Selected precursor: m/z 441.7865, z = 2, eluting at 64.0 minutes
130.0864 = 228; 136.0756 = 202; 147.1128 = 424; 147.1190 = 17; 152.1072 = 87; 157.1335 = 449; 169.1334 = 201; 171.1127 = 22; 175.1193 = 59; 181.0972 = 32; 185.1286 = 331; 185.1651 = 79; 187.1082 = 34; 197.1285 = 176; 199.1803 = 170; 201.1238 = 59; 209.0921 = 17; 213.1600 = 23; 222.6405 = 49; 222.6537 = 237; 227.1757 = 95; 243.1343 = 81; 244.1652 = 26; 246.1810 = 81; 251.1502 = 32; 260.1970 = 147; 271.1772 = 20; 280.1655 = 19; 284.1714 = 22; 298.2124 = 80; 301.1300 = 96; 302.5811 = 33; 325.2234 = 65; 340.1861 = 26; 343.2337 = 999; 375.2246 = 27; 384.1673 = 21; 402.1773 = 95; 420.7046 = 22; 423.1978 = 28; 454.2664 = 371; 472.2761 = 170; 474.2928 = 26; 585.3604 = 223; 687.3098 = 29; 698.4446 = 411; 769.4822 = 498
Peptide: IALIEPVK
Match confidence: confident, 99%
Share of listed intensity explained: 77%; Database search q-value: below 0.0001; From protein: Cullin-associated NEDD8-dissociated protein 1 (KK1_026009, A0A151SBE1); Location: 961-968; Organism: Cajanus cajan; Measured neutral mass: 881.558 Da
Ion assignments:
| m/z | ion |
|---|---|
| 147.1128 | y(1) |
| 246.1810 | y(2) |
| 343.2337 | y(3) |
| 472.2761 | y(4) |
| 585.3604 | y(5) |
| 698.4446 | y(6) |
| 769.4822 | y(7) |
| 185.1286 | b(2) |
| 298.2124 | b(3) |
| 130.0864 | y(1)-NH3 |
| 325.2234 | y(3)-H2O |
| 454.2664 | y(4)-H2O |
| 157.1335 | a(2) |
| 169.1334 | internal PV-CO |
| 197.1285 | internal PV |
| 199.1803 | internal LI-CO |
| 227.1757 | internal LI |
| 243.1343 | internal IE |
| 340.1861 | internal IEP |
Probably mixed in: TYHIGDYVDIK/3 at m/z 441.89, with y(2) 260.1970, y(3) 375.2246, b(3) 402.1773, y(4) 474.2928, b(6) 687.3098

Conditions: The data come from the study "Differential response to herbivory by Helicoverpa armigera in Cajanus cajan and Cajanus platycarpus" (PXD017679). organism=Cajanus cajan. Experimental condition: material: leaf. enzyme=trypsin. Instrument: Q Exactive HF.